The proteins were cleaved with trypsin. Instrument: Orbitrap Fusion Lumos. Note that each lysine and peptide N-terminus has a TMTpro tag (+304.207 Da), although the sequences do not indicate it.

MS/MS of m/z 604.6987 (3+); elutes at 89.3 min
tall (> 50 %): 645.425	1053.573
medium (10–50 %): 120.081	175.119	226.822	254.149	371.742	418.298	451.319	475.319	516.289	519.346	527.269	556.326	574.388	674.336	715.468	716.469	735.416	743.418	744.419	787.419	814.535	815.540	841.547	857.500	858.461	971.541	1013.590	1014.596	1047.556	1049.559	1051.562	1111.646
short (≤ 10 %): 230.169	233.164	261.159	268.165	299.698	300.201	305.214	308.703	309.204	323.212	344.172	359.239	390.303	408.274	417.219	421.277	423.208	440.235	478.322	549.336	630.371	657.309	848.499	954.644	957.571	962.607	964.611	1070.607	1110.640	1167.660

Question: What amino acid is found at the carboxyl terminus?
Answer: It is arginine (R).

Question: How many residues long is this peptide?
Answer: Residues: 14.

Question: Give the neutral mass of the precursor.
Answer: 1811.074 Da, found by subtracting 1.00728 from the m/z and multiplying the difference by 3.

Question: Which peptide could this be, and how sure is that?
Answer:
1) LGVAPVLALFSHQR, 0.99

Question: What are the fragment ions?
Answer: 120.081 [Imm-F]; 175.119 [y1]; 233.164 [int LF-CO]; 261.159 [int LF]; 268.165 [int VAP]; 305.214 [whole tag]; 390.303 [a1]; 418.298 [b1]; 423.208 [y3-NH3]; 440.235 [y3]; 475.319 [b2]; 527.269 [y4]; 574.388 [b3]; 645.425 [b4]; 657.309 [y5-NH3]; 674.336 [y5]; 787.419 [y6]; 841.547 [b6]; 858.461 [y7]; 971.541 [y8]; 1053.573 [y9-NH3]; 1070.607 [y9]; 1167.660 [y10]

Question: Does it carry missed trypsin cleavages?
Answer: No missed sites.